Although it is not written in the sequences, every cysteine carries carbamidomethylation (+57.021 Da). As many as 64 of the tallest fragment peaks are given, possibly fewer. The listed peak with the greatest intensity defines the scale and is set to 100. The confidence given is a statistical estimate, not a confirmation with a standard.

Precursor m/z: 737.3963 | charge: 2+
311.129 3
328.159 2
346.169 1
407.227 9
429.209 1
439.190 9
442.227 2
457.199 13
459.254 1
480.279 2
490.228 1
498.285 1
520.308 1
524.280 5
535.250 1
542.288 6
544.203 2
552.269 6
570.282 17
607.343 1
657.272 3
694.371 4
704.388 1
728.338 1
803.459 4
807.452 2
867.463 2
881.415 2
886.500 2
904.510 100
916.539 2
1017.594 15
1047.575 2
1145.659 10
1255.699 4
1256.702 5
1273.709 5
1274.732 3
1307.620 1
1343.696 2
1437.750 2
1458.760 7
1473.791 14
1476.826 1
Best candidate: EAQQIPLSSLPYK 0.99
PTMs: none
Monoisotopic mass: 1472.7875 Da
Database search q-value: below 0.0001
Protein: Amino acid permease/ SLC12A domain-containing protein (PDIGIT_LOCUS14753, A0A9W4XRH4)
Precursor neutral mass: 1472.778 Da
Order not shown by the fragments: E1-A2, P11-K13
Fragment annotation: 904.510: y8+, 570.282: b5+, 1017.594: y9+, 1473.791: precursor+, 457.199: b4+, 1145.659: y10+, 407.227: y3+, 439.190: b4-H2O+, 542.288: a5+, 552.269: b5-H2O+, 1256.702: y11-NH3+, 1273.709: y11+, 694.371: y6+, 1255.699: y11-H2O+, 311.129: b3-H2O+, 807.452: y7+, 328.159: int. AQQ, 867.463: b8+, 886.500: y8-H2O+, 520.308: y4+, 429.209: a4+, 607.343: y5+

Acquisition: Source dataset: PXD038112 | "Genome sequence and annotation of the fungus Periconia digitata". Sample organism: Periconia digitata. The sample: strain: Y3 (CNCM I-4278); material: mycelium. Protease used: trypsin. The data come from timsTOF Pro.